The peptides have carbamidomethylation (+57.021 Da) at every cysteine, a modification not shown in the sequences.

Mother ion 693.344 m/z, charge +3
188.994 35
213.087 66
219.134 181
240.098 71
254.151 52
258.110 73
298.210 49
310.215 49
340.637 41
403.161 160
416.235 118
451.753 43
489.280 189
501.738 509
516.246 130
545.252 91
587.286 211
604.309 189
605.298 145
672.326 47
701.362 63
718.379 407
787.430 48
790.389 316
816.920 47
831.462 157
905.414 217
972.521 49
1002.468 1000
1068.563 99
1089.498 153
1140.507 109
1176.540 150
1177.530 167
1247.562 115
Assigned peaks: 489.280 y5 | 604.309 y6 | 790.389 y7 | 905.414 y8 | 1002.468 y9 | 501.738 y9++ | 1089.498 y10 | 545.252 y10++ | 1176.540 y11 | 1247.562 y12 | 258.110 b2 | 605.298 b5 | 718.379 b6 | 831.462 b7 | 672.326 y13-NH3++ | 240.098 b2-H2O | 403.161 b3-H2O | 516.246 b4-H2O | 587.286 b5-H2O | 701.362 b6-NH3 | 972.521 b9-NH3 | 213.087 internal PD
Best hit: EQYLAILASSPDWDGSVAR (prob. 0.99)
Modified residues: none; Molecular formula: C92H140N24O31; Intensity explained: 81%; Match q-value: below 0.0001; Protein's organism: Ferrimicrobium acidiphilum; Order not fixed by the main ion series: E1-Q2, Y3-A5, G15-R19

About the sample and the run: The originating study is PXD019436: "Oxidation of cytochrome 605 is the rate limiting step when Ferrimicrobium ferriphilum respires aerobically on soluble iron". The specimen is from Ferrimicrobium acidiphilum DSM 19497. Sample details: strain: DSM 19497; material: cells. The sample was digested using trypsin. Mass spectrometer: Orbitrap Fusion. Fragmentation method: HCD.